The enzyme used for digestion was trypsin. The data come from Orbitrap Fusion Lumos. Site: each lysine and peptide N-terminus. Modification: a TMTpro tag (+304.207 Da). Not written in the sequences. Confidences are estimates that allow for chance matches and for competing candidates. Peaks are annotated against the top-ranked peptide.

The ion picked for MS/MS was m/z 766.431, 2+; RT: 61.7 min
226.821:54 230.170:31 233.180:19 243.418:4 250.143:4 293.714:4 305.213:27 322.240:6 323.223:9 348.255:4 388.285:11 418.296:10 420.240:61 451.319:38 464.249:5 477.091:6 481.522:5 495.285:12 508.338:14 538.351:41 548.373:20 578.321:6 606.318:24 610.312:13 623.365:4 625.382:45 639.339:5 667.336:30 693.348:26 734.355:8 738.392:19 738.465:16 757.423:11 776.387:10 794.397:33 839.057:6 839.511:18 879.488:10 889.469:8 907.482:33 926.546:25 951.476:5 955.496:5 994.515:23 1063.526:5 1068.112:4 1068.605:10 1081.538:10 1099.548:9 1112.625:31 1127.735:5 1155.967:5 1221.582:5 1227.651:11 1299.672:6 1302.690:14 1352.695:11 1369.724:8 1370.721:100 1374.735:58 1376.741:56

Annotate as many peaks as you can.
y1 451.319 | y2 538.351 | y3 625.382 | y4 738.465 | y5 839.511 | y6 926.546 | y7 1112.625 | b1 420.240 | b2 606.318 | b3 693.348 | b4 794.397 | b5 907.482 | b6 994.515 | b7 1081.538 | b4-H2O 776.387 | b5-H2O 889.469 | b7-H2O 1063.526 | a2 578.321 | a5 879.488 | precursor-H2O^2+ 757.423 | intact tag 305.213

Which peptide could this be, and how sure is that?
DWSTLSSK
How sure: 99%
Competing matches: n/a

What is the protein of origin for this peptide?
ABC transporter, ATP-binding protein (Bd3807, Q6MGW2), residues 66 to 73.

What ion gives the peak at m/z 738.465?
The m/z 738.465 peak is y4, meaning the last 4 residues (LSSK), charge 1+.